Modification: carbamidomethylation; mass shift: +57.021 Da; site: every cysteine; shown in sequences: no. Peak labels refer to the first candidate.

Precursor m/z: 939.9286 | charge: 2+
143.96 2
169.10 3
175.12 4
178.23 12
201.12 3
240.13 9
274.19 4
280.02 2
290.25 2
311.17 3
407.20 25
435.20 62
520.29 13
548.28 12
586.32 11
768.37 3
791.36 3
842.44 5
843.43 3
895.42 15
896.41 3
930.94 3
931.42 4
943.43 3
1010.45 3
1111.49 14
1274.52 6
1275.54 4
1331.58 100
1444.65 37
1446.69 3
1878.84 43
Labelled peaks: 175.12 y1 +R, 274.19 y2 +V, 895.42 y7, 1010.45 y8 +D, 1111.49 y9 +T, 1331.58 y11 +GY, 1444.65 y12 +I, 791.36 y13(2+) +H, 435.20 b4, 548.28 b5 +I, 768.37 b7 +GY, 407.20 a4, 520.29 a5, 931.42 precursor-17(2+), 1878.84 precursor
Proposed sequence: [-17.0265]-QSVHIGYTDFSEEEVR (very strong, 99%)
Modifications: cyclisation to pyroglutamate on the N-terminus
Intensity explained: 82%
Precursor neutral mass: 1877.843 Da

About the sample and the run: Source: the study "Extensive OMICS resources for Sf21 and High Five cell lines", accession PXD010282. Species listed for the study: Spodoptera frugiperda and Trichoplusia ni. Conditions of this sample: strain: High Five; material: cells; extract: tryptic peptides, high pH reversed-phase prefractionated; method: MaxQuant Andromeda peak list, HCD FTMS. The protein sample was treated with trypsin for digestion. Peaks come from MaxQuant's processed lists, in which most multiply charged fragments are given as 1+.